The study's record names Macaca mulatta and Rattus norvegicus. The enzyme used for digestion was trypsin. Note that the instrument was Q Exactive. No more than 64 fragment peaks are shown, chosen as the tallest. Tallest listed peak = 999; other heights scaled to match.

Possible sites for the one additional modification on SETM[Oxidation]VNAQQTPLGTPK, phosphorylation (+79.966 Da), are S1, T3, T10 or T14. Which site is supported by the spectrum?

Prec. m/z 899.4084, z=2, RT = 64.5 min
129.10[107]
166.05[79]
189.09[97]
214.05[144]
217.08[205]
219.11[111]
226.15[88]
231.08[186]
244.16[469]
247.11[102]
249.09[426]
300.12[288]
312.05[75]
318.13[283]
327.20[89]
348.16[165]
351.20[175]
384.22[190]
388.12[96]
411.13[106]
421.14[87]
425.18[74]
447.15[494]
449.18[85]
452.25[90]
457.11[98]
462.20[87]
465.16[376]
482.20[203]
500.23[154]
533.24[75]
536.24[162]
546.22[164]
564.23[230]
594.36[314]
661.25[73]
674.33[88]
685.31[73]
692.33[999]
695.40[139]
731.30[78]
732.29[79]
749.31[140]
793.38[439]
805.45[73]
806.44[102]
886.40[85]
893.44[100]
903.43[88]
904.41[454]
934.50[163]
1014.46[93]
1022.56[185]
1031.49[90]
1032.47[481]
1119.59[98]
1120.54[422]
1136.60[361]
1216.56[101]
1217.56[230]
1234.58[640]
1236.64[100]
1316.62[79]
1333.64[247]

With the modification at T14, the peptide reads SETM[Oxidation]VNAQQTPLGT[Phospho]PK. What is seen for y3 at 425.18, y4 at 482.20 and y6 at 692.33 fits T14 and does not fit T10. Ion(s) y6 at 692.33, y7 at 793.38 and y11 at 1234.58: match for T14, no match for T3. There is a fit between y6 at 692.33, y7 at 793.38 and y11 at 1234.58 and T14, and none between y6 at 692.33, y7 at 793.38 and y11 at 1234.58 and S1.

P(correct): 99%
Labelled peaks: {"y1-H2O": 129.10, "a2": 189.09, "b2": 217.08, "internal-M[Oxidation]V-CO": 219.11, "y2-H2O": 226.15, "internal-TM[Oxidation]-H2O": 231.08, "y2": 244.16, "internal-M[Oxidation]V": 247.11, "internal-TM[Oxidation]": 249.09, "b3-H2O": 300.12, "b3": 318.13, "y3-H3PO4": 327.20, "internal-TM[Oxidation]V": 348.16, "y4-H3PO4": 384.22, "y3": 425.18, "b4-H2O": 447.15, "internal-PLGT[Phospho]": 449.18, "internal-TM[Oxidation]VN": 462.20, "b4": 465.16, "y4": 482.20, "b5-CH4SO": 500.23, "a5": 536.24, "b5-H2O": 546.22, "b5": 564.23, "y6-H3PO4": 594.36, "b6-NH3": 661.25, "y6-H2O": 674.33, "b7-CH4SO": 685.31, "y6": 692.33, "y7-H3PO4": 695.40, "b7-H2O": 731.30, "b7": 749.31, "y7": 793.38, "y8-H2O": 903.43, "y8-NH3": 904.41, "y10-H3PO4": 1022.56, "y9-H2O": 1031.49, "y9-NH3": 1032.47, "y10": 1120.54, "y11-H3PO4": 1136.60, "y11-H2O": 1216.56, "y11-NH3": 1217.56, "y11": 1234.58, "b12": 1316.62, "y12": 1333.64}